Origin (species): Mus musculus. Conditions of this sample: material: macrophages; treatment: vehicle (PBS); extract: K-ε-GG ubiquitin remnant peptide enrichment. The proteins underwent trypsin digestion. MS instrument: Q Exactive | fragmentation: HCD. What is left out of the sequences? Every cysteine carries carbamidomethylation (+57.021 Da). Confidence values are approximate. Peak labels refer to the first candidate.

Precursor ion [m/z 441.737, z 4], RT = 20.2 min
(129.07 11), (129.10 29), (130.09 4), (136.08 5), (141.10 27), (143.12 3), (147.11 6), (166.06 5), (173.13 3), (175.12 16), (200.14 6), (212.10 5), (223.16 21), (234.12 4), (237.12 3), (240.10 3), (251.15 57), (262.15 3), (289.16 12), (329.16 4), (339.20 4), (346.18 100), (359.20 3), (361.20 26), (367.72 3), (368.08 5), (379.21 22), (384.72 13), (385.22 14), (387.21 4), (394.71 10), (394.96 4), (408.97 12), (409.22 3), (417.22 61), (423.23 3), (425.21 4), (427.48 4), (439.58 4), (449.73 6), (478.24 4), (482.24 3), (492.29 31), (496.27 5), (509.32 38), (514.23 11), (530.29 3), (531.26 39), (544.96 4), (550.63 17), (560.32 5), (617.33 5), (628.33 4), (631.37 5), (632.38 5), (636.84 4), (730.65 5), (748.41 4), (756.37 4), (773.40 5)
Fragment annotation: 175.12 y1 +R | 289.16 y2 +N | 346.18 y3 +G | 417.22 y4 +A | 531.26 y5 +N | 773.40 y6 +K[GG] | 387.21 y6(2+) | 251.15 b2 +HL | 379.21 b3 +Q | 492.29 b4 +L | 367.72 b5(2+) +K[GG] | 496.27 b7(2+) +EQ | 617.33 b8(2+) +K[GG] | 329.16 y3-NH3 | 514.23 y5-NH3 | 756.37 y6-NH3 | 361.20 b3-H2O | 423.23 b6-H2O(2+) | 223.16 a2 | 129.07 internal AG
Top hit: HLQLK[GG]EQK[GG]NAGNR
Conf.: probable
Calculated mass: 1762.9187 Da
Bonds covered: 10 of 12
Observed mass: 1762.919 Da
Order not shown by the fragments: H1-L2, E6-Q7